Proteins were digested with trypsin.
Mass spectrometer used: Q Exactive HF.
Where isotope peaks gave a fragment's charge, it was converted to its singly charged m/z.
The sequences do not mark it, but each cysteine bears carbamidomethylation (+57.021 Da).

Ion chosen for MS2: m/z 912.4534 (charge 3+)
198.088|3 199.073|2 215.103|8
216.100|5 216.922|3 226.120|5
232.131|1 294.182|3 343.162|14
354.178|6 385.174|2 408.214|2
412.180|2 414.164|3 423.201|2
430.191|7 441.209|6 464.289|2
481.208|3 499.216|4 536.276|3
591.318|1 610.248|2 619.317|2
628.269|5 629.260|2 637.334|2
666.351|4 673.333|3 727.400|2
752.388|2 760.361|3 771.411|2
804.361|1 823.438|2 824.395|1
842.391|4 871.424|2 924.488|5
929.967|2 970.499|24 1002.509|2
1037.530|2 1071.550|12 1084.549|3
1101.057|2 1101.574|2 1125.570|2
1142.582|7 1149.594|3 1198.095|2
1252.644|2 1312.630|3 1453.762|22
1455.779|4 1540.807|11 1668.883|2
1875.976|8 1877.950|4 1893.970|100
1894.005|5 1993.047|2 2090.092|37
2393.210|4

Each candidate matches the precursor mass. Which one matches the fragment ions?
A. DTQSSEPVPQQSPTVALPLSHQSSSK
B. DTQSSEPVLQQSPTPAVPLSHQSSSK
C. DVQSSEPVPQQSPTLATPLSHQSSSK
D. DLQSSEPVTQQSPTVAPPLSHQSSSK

(C)
Count the b and y ions that match: 5 for A, 5 for B, 19 for C and 5 for D.

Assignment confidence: 99%
Peaks accounted for: 198.088 = QS-18 internal, 215.103 = b2, 216.100 = QS internal, 226.120 = PQ internal, 294.182 = PVP internal, 343.162 = b3, 354.178 = PQQ internal, 408.214 = y4, 412.180 = b4-18, 430.191 = b4, 441.209 = PQQS internal, 499.216 = b5-18, 536.276 = y5, 628.269 = b6-18, 637.334 = PVPQQS internal, 673.333 = y6, 727.400 = y14^2, 760.361 = y7, 842.391 = b8, 970.499 = y9, 1071.550 = y10, 1101.057 = y21-18^2, 1101.574 = y21-17^2, 1125.570 = y11-17, 1142.582 = y11, 1453.762 = y14, 1540.807 = y15, 1668.883 = y16, 1875.976 = y18-18, 1893.970 = y18, 1993.047 = y19, 2090.092 = y20, 2393.210 = y23